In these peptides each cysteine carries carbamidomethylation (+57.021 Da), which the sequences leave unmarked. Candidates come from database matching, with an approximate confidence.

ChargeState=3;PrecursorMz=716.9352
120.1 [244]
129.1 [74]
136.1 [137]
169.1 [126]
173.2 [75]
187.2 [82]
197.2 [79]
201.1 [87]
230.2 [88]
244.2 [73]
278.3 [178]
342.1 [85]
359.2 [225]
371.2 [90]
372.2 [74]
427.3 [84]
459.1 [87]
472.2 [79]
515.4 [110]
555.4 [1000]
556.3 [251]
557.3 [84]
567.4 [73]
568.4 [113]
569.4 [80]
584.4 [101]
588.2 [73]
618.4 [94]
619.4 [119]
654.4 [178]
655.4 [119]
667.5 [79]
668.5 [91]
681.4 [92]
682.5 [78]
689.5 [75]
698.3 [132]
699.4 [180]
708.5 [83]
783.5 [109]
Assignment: no peptide assigned
Precursor neutral mass: 2147.784 Da

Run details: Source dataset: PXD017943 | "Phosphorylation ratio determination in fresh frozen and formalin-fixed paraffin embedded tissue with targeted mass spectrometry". The biological source of the sample is Homo sapiens. Experimental condition: material: fresh frozen brain tissue; clinical group: normal brain. Recorded on Orbitrap Fusion Lumos. Fragment tolerance: 0.5 m/z.